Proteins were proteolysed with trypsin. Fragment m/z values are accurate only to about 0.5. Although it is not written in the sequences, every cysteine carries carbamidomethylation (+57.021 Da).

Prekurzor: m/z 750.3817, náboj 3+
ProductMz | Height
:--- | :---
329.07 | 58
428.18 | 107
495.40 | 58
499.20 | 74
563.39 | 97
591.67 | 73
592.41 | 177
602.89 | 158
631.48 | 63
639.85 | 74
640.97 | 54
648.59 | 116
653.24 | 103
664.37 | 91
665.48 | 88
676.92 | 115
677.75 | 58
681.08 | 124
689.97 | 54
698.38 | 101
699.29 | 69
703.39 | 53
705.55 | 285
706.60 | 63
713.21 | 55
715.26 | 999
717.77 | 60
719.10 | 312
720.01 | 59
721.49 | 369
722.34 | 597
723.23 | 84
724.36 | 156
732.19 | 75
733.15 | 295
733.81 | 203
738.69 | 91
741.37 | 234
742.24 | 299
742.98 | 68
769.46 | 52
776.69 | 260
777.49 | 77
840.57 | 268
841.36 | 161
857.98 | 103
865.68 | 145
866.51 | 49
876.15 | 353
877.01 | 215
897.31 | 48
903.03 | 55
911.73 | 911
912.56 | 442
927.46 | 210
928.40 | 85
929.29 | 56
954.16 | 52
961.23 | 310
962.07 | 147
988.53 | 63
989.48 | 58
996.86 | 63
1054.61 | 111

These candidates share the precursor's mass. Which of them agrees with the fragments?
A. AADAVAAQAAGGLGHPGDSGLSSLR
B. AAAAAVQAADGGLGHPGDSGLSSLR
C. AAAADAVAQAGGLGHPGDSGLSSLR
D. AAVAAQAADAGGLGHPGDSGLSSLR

The answer is AADAVAAQAAGGLGHPGDSGLSSLR, option A.

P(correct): 0.99
Assignments:
- 329.07: b4
- 428.18: b5
- 499.20: b6
- 631.48: b15++
- 648.59: y13++
- 676.92: y14++
- 698.38: b8
- 705.55: y15++
- 719.10: y7
- 720.01: y7 isotope
- 741.37: y16++ or a9
- 769.46: b9
- 776.69: y17++
- 840.57: y18++ or b10
- 876.15: y19++
- 897.31: b11
- 911.73: y20++
- 961.23: y21++
- 988.53: y10